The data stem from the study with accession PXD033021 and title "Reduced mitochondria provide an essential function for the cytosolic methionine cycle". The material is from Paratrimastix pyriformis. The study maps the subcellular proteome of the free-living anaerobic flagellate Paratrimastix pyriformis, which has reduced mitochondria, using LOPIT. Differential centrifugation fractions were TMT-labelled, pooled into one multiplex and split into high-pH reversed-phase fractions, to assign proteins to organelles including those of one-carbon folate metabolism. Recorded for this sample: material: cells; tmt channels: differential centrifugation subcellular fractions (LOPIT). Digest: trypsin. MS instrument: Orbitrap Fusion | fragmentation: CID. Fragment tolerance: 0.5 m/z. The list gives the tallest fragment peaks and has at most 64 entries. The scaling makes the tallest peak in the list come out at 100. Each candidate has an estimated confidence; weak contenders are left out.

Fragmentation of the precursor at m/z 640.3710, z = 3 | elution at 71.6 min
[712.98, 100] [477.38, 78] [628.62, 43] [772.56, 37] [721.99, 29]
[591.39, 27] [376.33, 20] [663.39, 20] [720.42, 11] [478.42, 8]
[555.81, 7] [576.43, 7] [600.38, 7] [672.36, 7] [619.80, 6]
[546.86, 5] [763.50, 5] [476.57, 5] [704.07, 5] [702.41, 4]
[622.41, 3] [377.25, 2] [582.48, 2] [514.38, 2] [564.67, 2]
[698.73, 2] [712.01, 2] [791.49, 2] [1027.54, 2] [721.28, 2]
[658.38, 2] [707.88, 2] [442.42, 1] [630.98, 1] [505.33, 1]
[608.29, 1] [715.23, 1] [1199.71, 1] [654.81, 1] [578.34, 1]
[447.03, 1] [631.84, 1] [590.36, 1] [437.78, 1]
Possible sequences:
- [TMT6plex]-LVQQNGGTTAGSVTK[TMT6plex]: confident
PTMs: a TMT 6/10/11-plex tag on the N-terminus and a TMT 6/10/11-plex tag on K15; Formula: C76[13C]8H145N21[15N]2O27; Calculated monoisotopic mass: 1918.0889 Da; Precursor error: +1.2 ppm; Share of listed intensity explained: 90%; From protein: BRCT domain-containing protein (PAPYR_8442, A0ABQ8UEP4); Neutral mass: 1918.091 Da; Order taken from the database: L1-T8, T9-A10
Explained peaks: 712.98 [b13-H2O++]; 477.38 [y2]; 628.62 [b11++]; 772.56 [b14++]; 721.99 [b13++]; 591.39 [b10-H2O++]; 376.33 [y1]; 663.39 [y4]; 720.42 [y5]; 478.42 [y2 iso1]; 555.81 [b9-H2O++]; 576.43 [y3]; 600.38 [b10++]; 672.36 [b12++]; 619.80 [b11-H2O++]; 763.50 [b14-H2O++]; 702.41 [y5-H2O]; 377.25 [y1 iso1]; 514.38 [b8++]; 721.28 [y5 iso1]; 1199.71 [b10]